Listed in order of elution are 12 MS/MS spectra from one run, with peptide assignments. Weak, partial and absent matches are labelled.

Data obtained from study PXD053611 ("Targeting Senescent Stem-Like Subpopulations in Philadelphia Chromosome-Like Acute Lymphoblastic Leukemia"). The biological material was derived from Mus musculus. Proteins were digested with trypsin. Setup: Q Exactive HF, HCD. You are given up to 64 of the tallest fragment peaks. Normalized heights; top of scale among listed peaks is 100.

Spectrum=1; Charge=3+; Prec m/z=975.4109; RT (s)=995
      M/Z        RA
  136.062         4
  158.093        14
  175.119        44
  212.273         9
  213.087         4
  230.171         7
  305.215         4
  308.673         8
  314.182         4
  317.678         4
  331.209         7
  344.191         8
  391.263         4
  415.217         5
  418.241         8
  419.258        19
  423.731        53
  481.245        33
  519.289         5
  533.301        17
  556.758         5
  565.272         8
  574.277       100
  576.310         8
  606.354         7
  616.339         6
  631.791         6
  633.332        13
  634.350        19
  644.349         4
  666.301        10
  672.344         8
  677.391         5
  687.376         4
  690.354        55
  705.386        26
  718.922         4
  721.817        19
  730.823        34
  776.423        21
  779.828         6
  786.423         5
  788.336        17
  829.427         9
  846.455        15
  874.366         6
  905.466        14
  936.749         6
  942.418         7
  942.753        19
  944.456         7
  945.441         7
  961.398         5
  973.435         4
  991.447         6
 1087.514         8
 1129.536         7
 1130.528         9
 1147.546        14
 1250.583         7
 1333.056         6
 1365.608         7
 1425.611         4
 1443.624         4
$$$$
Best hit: [+304.2071]-NNTAADTEDEES[+79.9663]DGEDRGGGTSGVR via the M+1 peak (confidence 99%)
Backbone bonds with an ion: 17 of 24
Protein: Isoform 2 of Nipped-B-like protein (Nipbl, Q6KCD5-2)
Annotation:
158.093,y1-NH3
175.119,y1
305.215,tag ion
314.182,y3-NH3
331.209,y3
391.263,a1
415.217,y9-NH3++
418.241,y4
419.258,b1
423.731,y9++
481.245,y10++
519.289,y5
533.301,b2
565.272,y12-H2O++
574.277,y12++
576.310,y6
606.354,a3
616.339,b3-H2O
631.791,y13++
633.332,y7
634.350,b3
666.301,y14-H3PO4++
672.344,y8-H2O
677.391,a4
687.376,b4-H2O
690.354,y8
705.386,b4
730.823,y15-H3PO4++
776.423,b5
829.427,y9-NH3
846.455,y9
942.418,p-H3PO4+++
942.753,p-H3PO4+++ isotope
944.456,y10-NH3
1129.536,y12-H2O
1130.528,y12-NH3
1147.546,y12
1365.608,b10

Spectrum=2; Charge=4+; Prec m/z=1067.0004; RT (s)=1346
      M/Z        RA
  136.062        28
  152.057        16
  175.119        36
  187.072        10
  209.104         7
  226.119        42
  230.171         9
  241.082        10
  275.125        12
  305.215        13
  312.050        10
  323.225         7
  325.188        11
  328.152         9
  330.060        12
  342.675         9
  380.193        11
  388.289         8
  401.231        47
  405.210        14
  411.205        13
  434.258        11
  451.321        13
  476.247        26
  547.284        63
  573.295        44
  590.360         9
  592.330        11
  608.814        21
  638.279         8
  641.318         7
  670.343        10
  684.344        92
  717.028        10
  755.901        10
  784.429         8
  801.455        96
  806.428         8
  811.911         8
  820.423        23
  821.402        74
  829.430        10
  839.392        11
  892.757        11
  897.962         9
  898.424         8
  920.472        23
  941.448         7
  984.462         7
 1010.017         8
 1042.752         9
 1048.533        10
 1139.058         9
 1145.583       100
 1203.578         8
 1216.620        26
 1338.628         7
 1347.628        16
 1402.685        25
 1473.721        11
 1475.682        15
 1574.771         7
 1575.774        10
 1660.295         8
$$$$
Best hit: [+304.2071]-ERQT[+79.9663]PERPTEEPGPQEEEGETAGEAPQVHHAATER via the M+1 peak (confidence 99%)
Backbone bonds with an ion: 16 of 34
Protein: Spectrin beta chain, erythrocytic (Sptb, P15508)
Annotation:
175.119,y1
187.072,EG internal
209.104,HA internal
226.119,PQ internal
275.125,HH internal
305.215,tag ion
325.188,PQV internal
328.152,PTE internal
342.675,y6++
380.193,PGPQ internal
401.231,b4-H3PO4++
405.210,y3
411.205,y7++
434.258,b1
476.247,y4
547.284,y5
573.295,y10++
590.360,b2
592.330,b7-H3PO4++
608.814,y11++
638.279,PGPQEE internal
641.318,b7++
670.343,PQVHHA internal
684.344,y6
755.901,b10-H3PO4++
801.455,b4-H3PO4
820.423,b11-H3PO4++
821.402,y7
920.472,y8
1010.017,b15-H3PO4++
1048.533,y9
1139.058,b17-H3PO4++
1145.583,y10
1203.578,b18-H3PO4++
1216.620,y11
1402.685,y13
1473.721,y14
1475.682,b24-H3PO4++
1574.771,y15
1575.774,y15 isotope

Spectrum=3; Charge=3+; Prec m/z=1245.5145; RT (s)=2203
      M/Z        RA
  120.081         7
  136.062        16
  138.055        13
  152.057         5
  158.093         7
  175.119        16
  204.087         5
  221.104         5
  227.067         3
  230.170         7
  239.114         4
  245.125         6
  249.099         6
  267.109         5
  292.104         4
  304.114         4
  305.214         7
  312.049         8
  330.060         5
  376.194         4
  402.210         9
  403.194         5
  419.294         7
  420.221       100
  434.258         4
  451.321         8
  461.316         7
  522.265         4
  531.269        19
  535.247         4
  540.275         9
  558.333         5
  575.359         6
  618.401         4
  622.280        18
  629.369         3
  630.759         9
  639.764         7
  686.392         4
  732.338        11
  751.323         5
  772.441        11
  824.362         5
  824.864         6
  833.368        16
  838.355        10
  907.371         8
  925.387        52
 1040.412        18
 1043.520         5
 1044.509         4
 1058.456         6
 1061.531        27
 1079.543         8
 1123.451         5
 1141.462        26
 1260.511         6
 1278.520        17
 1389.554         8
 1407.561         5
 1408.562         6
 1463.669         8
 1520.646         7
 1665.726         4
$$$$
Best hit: [+304.2071]-RNAGSSSDGT[+79.9663]EDSDFSTDLEHTDSSESDGTSR via the M+1 peak (confidence 40%); else [+304.2071]-RNAGS[+79.9663]SSDGTEDSDFSTDLEHTDSSESDGTSR via the M+1 peak (confidence 30%); else [+304.2071]-RNAGSSS[+79.9663]DGTEDSDFSTDLEHTDSSESDGTSR via the M+1 peak (confidence 15%); else [+304.2071]-RNAGSS[+79.9663]SDGTEDSDFSTDLEHTDSSESDGTSR via the M+1 peak (confidence 15%)
The site of the modification is ambiguous.
Protein: Histone acetyltransferase KAT7 (Kat7, Q5SVQ0)
Annotation (best match):
120.081,imm. F
158.093,y1-NH3
175.119,y1
221.104,HT-H2O internal
239.114,HT internal
245.125,y2-NH3
249.099,EH-H2O internal
267.109,EH internal
304.114,STD internal
305.214,tag ion
402.210,y4-H2O
403.194,y4-NH3
420.221,y4
461.316,b1
531.269,b8-H2O++
535.247,y5
540.275,b8++
558.333,b2-NH3
575.359,b2
618.401,a3
622.280,y6
629.369,b3-NH3
630.759,y12-H2O++
639.764,y12++
686.392,b4-NH3
732.338,b12-H3PO4++
751.323,y7
772.441,b5-H2O
833.368,b14-H3PO4++
838.355,y8
907.371,y9-H2O
925.387,y9
1040.412,y10
1058.456,b18-H3PO4++
1061.531,b8-H2O
1079.543,b8
1123.451,y11-H2O
1141.462,y11
1260.511,y12-H2O
1278.520,y12
1389.554,y13-H2O
1407.561,y13
1408.562,y13 isotope
1463.669,b12-H3PO4
1520.646,y14
1665.726,b14-H3PO4

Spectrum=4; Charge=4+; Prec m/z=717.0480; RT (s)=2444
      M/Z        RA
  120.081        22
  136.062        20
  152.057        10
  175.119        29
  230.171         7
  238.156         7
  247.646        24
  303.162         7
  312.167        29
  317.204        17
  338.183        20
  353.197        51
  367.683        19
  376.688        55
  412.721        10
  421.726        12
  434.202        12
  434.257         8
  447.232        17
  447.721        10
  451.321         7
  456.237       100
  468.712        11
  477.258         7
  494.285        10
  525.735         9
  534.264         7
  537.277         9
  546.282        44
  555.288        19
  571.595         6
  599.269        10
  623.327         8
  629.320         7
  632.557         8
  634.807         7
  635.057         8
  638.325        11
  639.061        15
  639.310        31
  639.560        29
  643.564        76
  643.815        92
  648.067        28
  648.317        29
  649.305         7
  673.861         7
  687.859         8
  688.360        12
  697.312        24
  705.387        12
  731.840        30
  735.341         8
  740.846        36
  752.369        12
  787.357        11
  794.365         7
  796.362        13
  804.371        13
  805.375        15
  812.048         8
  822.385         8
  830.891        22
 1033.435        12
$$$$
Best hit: [+304.2071]-ERDHS[+79.9663]PT[+79.9663]PSVFNS[+79.9663]DEERYR (confidence 85%); else [+304.2071]-ERDHS[+79.9663]PTPS[+79.9663]VFNS[+79.9663]DEERYR (confidence 10%)
The site of the modification is ambiguous.
Backbone bonds with an ion: 9 of 18
Protein: Pre-mRNA 3'-end-processing factor FIP1 (Fip1l1, Q9D824)
Annotation (best match):
120.081,imm. F
175.119,y1
247.646,y3++
303.162,y4-H2O++
312.167,y4++
338.183,y2
353.197,b3++
367.683,y5-H2O++
376.688,y5++
412.721,b4-H2O++
421.726,b4++
434.202,y6++
434.257,b1
456.237,b5-H3PO4++
468.712,y7-H3PO4++
477.258,y3-NH3
494.285,y3
525.735,y8-H3PO4++
599.269,y9-H3PO4++
623.327,y4
688.360,b3-NH3
705.387,b3
735.341,y5-NH3
740.846,y12-H3PO4++
752.369,y5

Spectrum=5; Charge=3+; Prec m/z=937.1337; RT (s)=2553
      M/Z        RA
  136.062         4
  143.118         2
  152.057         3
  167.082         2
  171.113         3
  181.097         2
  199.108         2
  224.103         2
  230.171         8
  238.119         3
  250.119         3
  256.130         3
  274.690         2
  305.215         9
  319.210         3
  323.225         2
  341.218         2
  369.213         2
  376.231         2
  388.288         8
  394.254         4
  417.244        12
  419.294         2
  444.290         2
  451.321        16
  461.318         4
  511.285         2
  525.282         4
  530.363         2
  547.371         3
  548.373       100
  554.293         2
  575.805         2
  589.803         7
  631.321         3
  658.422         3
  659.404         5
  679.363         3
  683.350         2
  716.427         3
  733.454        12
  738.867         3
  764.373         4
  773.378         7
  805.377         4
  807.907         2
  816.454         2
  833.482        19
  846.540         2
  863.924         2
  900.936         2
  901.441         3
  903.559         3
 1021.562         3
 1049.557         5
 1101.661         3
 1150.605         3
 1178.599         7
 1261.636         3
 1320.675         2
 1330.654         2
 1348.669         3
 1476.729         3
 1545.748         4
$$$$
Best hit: [+304.2071]-RLSGDSEEM[+15.9949]SQS[+79.9663]PTGLGQPK[+304.2071] via the M+1 peak (confidence 85%); else [+304.2071]-RLSGDSEEM[+15.9949]S[+79.9663]QSPTGLGQPK[+304.2071] via the M+1 peak (confidence 15%)
The site of the modification is ambiguous.
Backbone bonds with an ion: 10 of 19
Protein: Bromodomain adjacent to zinc finger domain protein 2A (Baz2a, Q91YE5)
Annotation (best match):
143.118,GL-CO internal
171.113,GL internal
181.097,PT-H2O internal
199.108,PT internal
238.119,PTG-H2O internal
256.130,PTG internal
274.690,y2++
305.215,tag ion
369.213,PTGL internal
417.244,b5++
451.321,y1
461.318,b1
525.282,b7++
530.363,y2-H2O
548.373,y2
554.293,PTGLGQ internal
589.803,b8++
658.422,y3-H2O
659.404,y3-NH3
716.427,y4-NH3
733.454,y4
805.377,b12-H3PO4++
816.454,b5-NH3
833.482,b5
846.540,y5
903.559,y6
1021.562,a7
1049.557,b7
1101.661,y8
1150.605,a8
1178.599,b8
1261.636,b9-CH4SO
1348.669,b10-CH4SO
1476.729,b11-CH4SO

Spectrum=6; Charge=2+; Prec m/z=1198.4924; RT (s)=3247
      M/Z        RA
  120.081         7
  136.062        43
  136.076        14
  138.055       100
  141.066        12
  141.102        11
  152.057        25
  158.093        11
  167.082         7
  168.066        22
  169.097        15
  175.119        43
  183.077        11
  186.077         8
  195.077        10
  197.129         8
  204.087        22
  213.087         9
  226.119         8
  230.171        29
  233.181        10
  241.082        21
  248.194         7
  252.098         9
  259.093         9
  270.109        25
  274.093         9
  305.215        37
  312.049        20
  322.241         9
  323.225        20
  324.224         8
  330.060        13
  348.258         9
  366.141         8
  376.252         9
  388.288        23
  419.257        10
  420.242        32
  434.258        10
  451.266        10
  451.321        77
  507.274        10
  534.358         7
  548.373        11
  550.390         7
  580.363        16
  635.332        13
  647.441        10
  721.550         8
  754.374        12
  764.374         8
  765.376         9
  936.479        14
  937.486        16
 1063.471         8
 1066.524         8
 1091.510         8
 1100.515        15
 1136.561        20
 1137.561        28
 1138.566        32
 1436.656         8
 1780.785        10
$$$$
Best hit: [+304.2071]-DSQENS[+79.9663]DAELS[+79.9663]SSEYIR via the M+2 peak (confidence 60%)
Annotation:
136.076,imm. Y
158.093,y1-NH3
175.119,y1
305.215,tag ion
420.242,b1
451.266,y3
507.274,b2
635.332,b3
754.374,y6
764.374,b4
765.376,b4 isotope
936.479,y8-H3PO4
937.486,y8-H3PO4 isotope
1136.561,y10-H3PO4
1137.561,y10-H3PO4 isotope
1138.566,y10-H3PO4 2nd isotope

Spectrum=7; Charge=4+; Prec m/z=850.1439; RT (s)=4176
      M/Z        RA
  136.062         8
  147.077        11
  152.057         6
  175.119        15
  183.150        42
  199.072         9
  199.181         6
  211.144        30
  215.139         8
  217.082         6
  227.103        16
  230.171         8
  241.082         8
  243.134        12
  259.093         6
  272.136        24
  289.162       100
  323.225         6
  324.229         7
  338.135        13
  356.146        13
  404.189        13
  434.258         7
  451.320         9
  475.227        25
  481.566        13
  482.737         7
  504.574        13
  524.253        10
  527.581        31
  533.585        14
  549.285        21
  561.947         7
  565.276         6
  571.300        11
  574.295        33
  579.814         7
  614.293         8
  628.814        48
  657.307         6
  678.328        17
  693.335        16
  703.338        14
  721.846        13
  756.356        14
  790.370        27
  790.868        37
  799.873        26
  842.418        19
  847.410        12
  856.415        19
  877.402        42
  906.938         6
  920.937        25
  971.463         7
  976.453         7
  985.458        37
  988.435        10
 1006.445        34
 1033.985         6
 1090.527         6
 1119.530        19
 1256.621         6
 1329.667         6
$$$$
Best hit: [+304.2071]-EDEIRGHDEGS[+79.9663]SLEEPLIESSEVADNR via the M+1 peak (confidence 80%); else [+304.2071]-EDEIRGHDEGSS[+79.9663]LEEPLIESSEVADNR via the M+1 peak (confidence 15%)
The site of the modification is ambiguous.
Protein: Zinc finger protein Helios (Ikzf2, P81183)
Annotation (best match):
175.119,y1
183.150,PL-CO internal
199.072,ES-H2O internal
211.144,PL internal
215.139,EI-CO internal
217.082,ES internal
227.103,EP internal
241.082,EE-H2O internal
243.134,EI internal
259.093,EE internal
272.136,y2-NH3
289.162,y2
324.229,PLI internal
338.135,EEP-H2O internal
356.146,EEP internal
404.189,y3
434.258,b1
475.227,y4
481.566,b10+++
549.285,b2
571.300,b7++
574.295,y5
628.814,b8++
678.328,b3
693.335,b9++
703.338,y6
721.846,b10++
756.356,b11-H3PO4++
790.370,y7
799.873,b12-H3PO4++
856.415,b13-H3PO4++
877.402,y8
920.937,b14-H3PO4++
985.458,b15-H3PO4++
988.435,y26+++
1006.445,y9
1033.985,b16-H3PO4++
1090.527,b17-H3PO4++
1119.530,y10
1256.621,b8
1329.667,y12

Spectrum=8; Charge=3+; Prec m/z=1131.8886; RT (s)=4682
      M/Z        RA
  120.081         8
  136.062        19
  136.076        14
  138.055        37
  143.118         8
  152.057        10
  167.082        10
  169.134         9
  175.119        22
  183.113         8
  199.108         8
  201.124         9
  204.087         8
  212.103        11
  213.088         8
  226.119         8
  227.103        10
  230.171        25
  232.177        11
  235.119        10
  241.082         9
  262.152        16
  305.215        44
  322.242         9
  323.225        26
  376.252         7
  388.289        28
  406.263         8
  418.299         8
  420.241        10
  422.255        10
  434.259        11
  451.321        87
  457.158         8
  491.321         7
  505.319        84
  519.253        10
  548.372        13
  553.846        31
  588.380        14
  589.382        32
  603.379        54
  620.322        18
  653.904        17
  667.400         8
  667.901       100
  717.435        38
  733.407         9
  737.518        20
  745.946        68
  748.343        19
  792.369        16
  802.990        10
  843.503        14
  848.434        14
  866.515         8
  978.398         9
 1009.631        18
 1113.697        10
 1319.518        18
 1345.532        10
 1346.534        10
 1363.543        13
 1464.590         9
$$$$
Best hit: [+304.2071]-K[+304.2071]ASNPVEVGIQVTPEDDDC[+57.0215]LSTS[+79.9663]SR via the M+1 peak (confidence 40%); else [+304.2071]-K[+304.2071]ASNPVEVGIQVTPEDDDC[+57.0215]LS[+79.9663]TSSR via the M+1 peak (confidence 40%); else [+304.2071]-K[+304.2071]ASNPVEVGIQVTPEDDDC[+57.0215]LST[+79.9663]SSR via the M+1 peak (confidence 15%)
The site of the modification is ambiguous.
Protein: BCL11 transcription factor A (Bcl11a, Q9QYE3)
Annotation (best match):
175.119,y1
183.113,VT-H2O internal
199.108,TP internal
201.124,VT internal
212.103,NP internal
227.103,PE internal
262.152,y2
305.215,tag ion
457.158,PEDD internal
505.319,b4++
519.253,y5-H3PO4
553.846,b5++
603.379,b6++
667.901,b7++
717.435,b8++
737.518,b1
745.946,b9++
792.369,y7-H3PO4
866.515,b11++
1009.631,b4
1363.543,y12-H3PO4
1464.590,y13-H3PO4

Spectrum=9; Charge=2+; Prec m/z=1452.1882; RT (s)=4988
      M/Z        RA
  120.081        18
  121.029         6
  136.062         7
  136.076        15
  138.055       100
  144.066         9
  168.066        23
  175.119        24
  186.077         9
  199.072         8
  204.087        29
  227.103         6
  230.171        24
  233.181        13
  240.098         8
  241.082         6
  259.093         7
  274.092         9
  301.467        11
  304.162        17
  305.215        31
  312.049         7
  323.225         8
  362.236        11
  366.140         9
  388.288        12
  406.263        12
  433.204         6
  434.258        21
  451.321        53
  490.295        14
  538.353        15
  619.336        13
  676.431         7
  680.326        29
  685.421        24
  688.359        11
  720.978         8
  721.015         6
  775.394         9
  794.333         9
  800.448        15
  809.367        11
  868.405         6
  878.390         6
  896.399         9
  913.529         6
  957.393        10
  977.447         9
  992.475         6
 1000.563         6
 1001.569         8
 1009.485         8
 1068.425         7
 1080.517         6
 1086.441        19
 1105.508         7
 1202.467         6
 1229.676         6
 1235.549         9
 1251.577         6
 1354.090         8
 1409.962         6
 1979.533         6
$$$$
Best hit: [+304.2071]-GQES[+79.9663]SSDQEQVDVESIDFSK[+304.2071] via the M+1 peak (confidence 50%); else [+304.2071]-GQESS[+79.9663]SDQEQVDVESIDFSK[+304.2071] via the M+1 peak (confidence 25%); else [+304.2071]-GQESSS[+79.9663]DQEQVDVESIDFSK[+304.2071] via the M+1 peak (confidence 20%)
The site of the modification is ambiguous.
Protein: Chromosome alignment-maintaining phosphoprotein 1 (Champ1, Q8K327)
Annotation (best match):
120.081,imm. F
305.215,tag ion
362.236,b1
451.321,y1
490.295,b2
538.353,y2
619.336,b3
685.421,y3
688.359,b4-H3PO4
775.394,b5-H3PO4
800.448,y4
913.529,y5
977.447,b7-H3PO4
1000.563,y6
1001.569,y6 isotope
1105.508,b8-H3PO4

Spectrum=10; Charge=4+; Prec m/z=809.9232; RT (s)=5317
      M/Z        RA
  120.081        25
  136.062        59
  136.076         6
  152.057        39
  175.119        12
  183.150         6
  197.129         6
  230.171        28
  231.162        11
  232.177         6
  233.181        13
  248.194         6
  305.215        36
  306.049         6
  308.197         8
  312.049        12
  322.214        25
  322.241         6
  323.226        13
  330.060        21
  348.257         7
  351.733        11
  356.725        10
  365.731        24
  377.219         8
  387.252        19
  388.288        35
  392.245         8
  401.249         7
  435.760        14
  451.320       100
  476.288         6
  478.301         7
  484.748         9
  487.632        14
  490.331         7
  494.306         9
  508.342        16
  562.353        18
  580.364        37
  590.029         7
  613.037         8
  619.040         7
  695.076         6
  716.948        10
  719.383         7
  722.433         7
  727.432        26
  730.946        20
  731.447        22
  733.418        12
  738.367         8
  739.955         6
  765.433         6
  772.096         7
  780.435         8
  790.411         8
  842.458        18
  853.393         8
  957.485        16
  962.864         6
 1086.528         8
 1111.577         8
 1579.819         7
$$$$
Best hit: [+304.2071]-RLS[+79.9663]SAS[+79.9663]TGK[+304.2071]PPLSVEDDFEK[+304.2071] via the M+1 peak (confidence 80%); else [+304.2071]-RLSS[+79.9663]AS[+79.9663]TGK[+304.2071]PPLSVEDDFEK[+304.2071] via the M+1 peak (confidence 5%); else [+304.2071]-RLS[+79.9663]SAST[+79.9663]GK[+304.2071]PPLSVEDDFEK[+304.2071] via the M+1 peak (confidence 5%)
The site of the modification is ambiguous.
Protein: Zinc finger CCCH domain-containing protein 11A (Zc3h11a, Q6NZF1)
Annotation (best match):
120.081,imm. F
231.162,b1++
305.215,tag ion
308.197,PPL internal
322.214,b3-H3PO4++
365.731,b4-H3PO4++
401.249,b5-H3PO4++
451.320,y1
484.748,b6-H3PO4++
562.353,y2-H2O
580.364,y2
727.432,y3
790.411,y11++
842.458,y4
957.485,y5
1086.528,y6
1579.819,y11

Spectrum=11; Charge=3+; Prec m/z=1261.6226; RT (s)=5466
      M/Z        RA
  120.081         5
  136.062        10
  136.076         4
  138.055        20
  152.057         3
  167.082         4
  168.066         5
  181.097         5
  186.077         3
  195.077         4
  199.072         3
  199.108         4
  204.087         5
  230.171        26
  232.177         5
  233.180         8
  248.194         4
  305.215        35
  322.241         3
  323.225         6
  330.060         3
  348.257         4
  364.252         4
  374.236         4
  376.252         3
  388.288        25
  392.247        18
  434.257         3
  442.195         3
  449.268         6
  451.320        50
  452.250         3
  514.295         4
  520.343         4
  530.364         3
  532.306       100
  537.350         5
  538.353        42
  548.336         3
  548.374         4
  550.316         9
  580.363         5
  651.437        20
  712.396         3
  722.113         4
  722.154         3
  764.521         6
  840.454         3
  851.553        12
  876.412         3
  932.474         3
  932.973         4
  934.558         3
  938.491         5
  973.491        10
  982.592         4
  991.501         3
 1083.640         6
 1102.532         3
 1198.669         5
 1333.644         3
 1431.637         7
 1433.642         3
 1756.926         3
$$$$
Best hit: [+304.2071]-SGTPT[+79.9663]QDEM[+15.9949]MDK[+304.2071]PTSSSVDTMSLLSK[+304.2071] via the M+1 peak (confidence 30%); else [+304.2071]-SGTPT[+79.9663]QDEMM[+15.9949]DK[+304.2071]PTSSSVDTMSLLSK[+304.2071] via the M+1 peak (confidence 30%); else [+304.2071]-SGT[+79.9663]PTQDEM[+15.9949]MDK[+304.2071]PTSSSVDTMSLLSK[+304.2071] via the M+1 peak (confidence 25%)
The site of the modification is ambiguous.
Protein: Regulation of nuclear pre-mRNA domain-containing protein 2 (Rprd2, Q6NXI6)
Annotation (best match):
181.097,TP-H2O internal
199.108,TP internal
305.215,tag ion
364.252,a1
392.247,b1
449.268,b2
451.320,y1
520.343,y2-H2O
530.364,K[+304.2071]P internal
532.306,b3-H2O
538.353,y2
548.336,DK[+304.2071] internal
550.316,b3
651.437,y3
764.521,y4
851.553,y5
973.491,b7-H3PO4
982.592,y6
1083.640,y7
1102.532,b8-H3PO4
1198.669,y8
1756.926,y14

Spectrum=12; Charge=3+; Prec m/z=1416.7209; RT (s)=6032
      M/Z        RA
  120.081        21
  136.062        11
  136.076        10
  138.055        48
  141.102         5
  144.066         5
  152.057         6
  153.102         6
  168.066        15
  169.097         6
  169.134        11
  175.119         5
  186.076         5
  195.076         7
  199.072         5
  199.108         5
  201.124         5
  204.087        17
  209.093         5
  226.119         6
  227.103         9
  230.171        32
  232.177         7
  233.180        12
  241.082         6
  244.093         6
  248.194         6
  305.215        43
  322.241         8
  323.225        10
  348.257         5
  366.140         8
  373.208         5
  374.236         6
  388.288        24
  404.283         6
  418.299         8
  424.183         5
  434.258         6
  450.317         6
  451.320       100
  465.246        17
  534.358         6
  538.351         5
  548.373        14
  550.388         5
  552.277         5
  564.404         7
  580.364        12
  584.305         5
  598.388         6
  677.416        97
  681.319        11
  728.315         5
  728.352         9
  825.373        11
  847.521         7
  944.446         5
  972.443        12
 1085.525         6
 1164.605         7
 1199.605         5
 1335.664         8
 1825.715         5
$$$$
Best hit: [+304.2071]-C[+57.0215]SEGSFLLTTFPRPVTVEPMDQLDDEEGLPEK[+304.2071] via the M+3 peak (confidence 90%)
Backbone bonds with an ion: 11 of 31
Protein: Non-POU domain-containing octamer-binding protein (Nono, Q99K48)
Annotation:
120.081,imm. F
305.215,tag ion
451.320,y1
465.246,b1
552.277,b2
580.364,y2
677.416,y3
681.319,b3
825.373,b5
847.521,y5
944.446,a6
972.443,b6
1085.525,b7
1335.664,y9